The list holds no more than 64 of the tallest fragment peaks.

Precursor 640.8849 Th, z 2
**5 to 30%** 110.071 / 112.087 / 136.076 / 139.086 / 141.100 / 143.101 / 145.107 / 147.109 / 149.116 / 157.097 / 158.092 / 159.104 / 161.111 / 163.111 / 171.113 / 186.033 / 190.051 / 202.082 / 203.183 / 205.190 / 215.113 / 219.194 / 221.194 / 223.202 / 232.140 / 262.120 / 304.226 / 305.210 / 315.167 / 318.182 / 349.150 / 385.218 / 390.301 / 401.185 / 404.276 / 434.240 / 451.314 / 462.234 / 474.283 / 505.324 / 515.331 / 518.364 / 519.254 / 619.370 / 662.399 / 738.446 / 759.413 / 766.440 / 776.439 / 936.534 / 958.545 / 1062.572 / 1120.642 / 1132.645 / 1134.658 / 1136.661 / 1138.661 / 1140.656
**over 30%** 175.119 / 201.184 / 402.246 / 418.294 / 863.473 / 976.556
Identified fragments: 112.087 imm(R-NH3), 158.092 y1-NH3, 175.119 y1, 215.113 y2-NH3, 232.140 y2, 305.210 whole tag, 318.182 internal-FIG, 349.150 internal-SNF, 385.218 y4-NH3, 390.301 a1, 402.246 y4, 418.294 b1, 462.234 internal-SNFI, 505.324 b2, 515.331 y5, 619.370 b3, 662.399 y6, 738.446 a4, 759.413 y7-NH3, 766.440 b4, 776.439 y7, 863.473 y8, 936.534 b6
Suggested sequence: (itraq8)-ISNFIGIGR
Match confidence: high
Competing matches: none in contention
Elemental formula: C51[13C]7H97N16[15N]O15 | Calculated mass: 1279.7555 Da | Mass error: -0.2 ppm | Intensity explained: 46% | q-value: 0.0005 | Organism: Phaeodactylum tricornutum | Measured neutral mass: 1279.755 Da | Residues the ladder does not order: none

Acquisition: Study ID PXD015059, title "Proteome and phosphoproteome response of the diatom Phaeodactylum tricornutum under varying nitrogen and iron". Source species: Phaeodactylum tricornutum. Experimental condition: material: cells. Digestion: trypsin. Spectra from LTQ Orbitrap Velos.